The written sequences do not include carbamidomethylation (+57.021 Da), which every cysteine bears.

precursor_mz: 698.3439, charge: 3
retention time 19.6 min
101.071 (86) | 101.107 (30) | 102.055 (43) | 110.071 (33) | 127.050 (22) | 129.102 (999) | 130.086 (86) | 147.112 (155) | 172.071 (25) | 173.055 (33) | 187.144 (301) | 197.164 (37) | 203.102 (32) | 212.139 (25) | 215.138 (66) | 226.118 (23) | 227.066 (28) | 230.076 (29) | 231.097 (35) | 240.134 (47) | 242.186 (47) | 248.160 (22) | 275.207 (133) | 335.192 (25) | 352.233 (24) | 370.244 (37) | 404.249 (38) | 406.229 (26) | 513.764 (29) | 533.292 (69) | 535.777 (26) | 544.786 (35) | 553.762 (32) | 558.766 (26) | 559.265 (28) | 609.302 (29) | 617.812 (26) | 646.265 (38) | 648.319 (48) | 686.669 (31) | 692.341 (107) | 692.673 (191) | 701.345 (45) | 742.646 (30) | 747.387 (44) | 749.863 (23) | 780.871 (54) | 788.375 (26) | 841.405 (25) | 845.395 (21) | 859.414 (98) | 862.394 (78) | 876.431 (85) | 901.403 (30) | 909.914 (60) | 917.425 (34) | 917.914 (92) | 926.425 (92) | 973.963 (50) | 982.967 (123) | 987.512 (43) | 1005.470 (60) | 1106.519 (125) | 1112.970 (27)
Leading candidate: KLQSEDSAKTEEVDEEKK, firm, 99%
Monoisotopic mass: 2092.0172 Da
Precursor mass error: -3.5 ppm
Bond coverage: 15 of 17
Protein: Tyrosine-protein kinase BAZ1B (BAZ1B, Q9UIG0)
Residues: 1121-1138
What each peak is:
101.071: imm Q
101.107: a_1
102.055: imm E
129.102: y_1-18
130.086: y_1-17
147.112: y_1
203.102: int TE-28
231.097: int TE
242.186: b_2
275.207: y_2
352.233: b_3-18
370.244: b_3
404.249: y_3
533.292: y_4
535.777: b_10-18^2
544.786: b_10^2
553.762: y_9^2
609.302: b_11^2
617.812: y_10^2
648.319: y_5
692.341: prec-18^3
692.673: prec-17^3
701.345: b_6
747.387: y_6
780.871: b_14^2
788.375: b_7
841.405: b_8-18
845.395: b_15^2
859.414: b_8
862.394: y_15^2
876.431: y_7
901.403: b_16-17^2
909.914: b_16^2
917.425: y_16-18^2
917.914: y_16-17^2
926.425: y_16^2
973.963: b_17^2
982.967: y_17^2
987.512: b_9
1005.470: y_8
1106.519: y_9

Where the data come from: Species sampled: Homo sapiens. The proteins had been digested by trypsin. Fragmented using HCD.